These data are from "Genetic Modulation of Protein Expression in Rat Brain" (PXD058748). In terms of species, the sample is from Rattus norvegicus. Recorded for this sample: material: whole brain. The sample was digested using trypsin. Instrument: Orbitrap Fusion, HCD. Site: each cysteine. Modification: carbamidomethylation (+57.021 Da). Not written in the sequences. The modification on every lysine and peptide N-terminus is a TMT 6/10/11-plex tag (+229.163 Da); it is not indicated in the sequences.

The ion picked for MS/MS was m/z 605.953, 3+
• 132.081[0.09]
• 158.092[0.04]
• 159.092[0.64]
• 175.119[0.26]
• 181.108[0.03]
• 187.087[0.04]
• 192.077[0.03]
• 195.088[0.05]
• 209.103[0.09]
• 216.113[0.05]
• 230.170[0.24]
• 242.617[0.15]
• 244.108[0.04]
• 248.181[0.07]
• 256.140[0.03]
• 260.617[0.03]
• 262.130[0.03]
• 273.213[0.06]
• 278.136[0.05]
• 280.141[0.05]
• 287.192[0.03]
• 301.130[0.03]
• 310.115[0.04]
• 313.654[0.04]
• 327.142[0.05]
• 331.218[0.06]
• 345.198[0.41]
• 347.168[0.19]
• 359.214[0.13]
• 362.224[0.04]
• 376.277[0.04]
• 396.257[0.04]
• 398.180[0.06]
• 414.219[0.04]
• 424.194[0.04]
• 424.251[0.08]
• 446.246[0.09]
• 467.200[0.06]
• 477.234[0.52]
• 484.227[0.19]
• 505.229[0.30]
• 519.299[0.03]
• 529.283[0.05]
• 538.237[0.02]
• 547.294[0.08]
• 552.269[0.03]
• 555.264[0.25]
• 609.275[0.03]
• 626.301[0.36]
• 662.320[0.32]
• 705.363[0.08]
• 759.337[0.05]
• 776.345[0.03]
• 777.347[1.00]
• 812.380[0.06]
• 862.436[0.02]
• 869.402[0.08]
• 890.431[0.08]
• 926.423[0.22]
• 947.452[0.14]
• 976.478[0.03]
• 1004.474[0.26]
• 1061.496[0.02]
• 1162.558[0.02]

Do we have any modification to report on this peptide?
No, there is none to report.

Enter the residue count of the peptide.
15 residues in total.

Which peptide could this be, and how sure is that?
ESTDDLGGWAAHGDR
Est. probability: 99%
Alternatives: none

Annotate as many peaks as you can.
{"y1-NH3": 158.092, "imm(W)": 159.092, "y1": 175.119, "int. AH-CO": 181.108, "int. HG": 195.088, "int. AH": 209.103, "int. GW-CO": 216.113, "tag ion": 230.170, "y4++": 242.617, "int. GW": 244.108, "y5++": 278.136, "int. AAH": 280.141, "int. GGW": 301.130, "int. HGD": 310.115, "y6++": 313.654, "a1": 331.218, "y3": 347.168, "b1": 359.214, "y7-NH3++": 398.180, "b2": 446.246, "y4-NH3": 467.200, "y4": 484.227, "a3": 519.299, "b3-H2O": 529.283, "y5-NH3": 538.237, "b3": 547.294, "y5": 555.264, "y6-NH3": 609.275, "y6": 626.301, "b4": 662.320, "b5-H2O": 759.337, "b5": 777.347, "y7": 812.380, "a6": 862.436, "y8": 869.402, "b6": 890.431, "y9": 926.423, "b7": 947.452, "a8": 976.478, "b8": 1004.474}

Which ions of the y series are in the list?
y1, y3, y4, y5, y6, y7, y8 and y9.

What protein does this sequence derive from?
Reticulon-3 (Rtn3, Q6RJR6), residues 233 to 247.

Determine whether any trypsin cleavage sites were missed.
Missed cleavages: none.

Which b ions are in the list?
b1, b2, b3, b4, b5, b6, b7 and b8.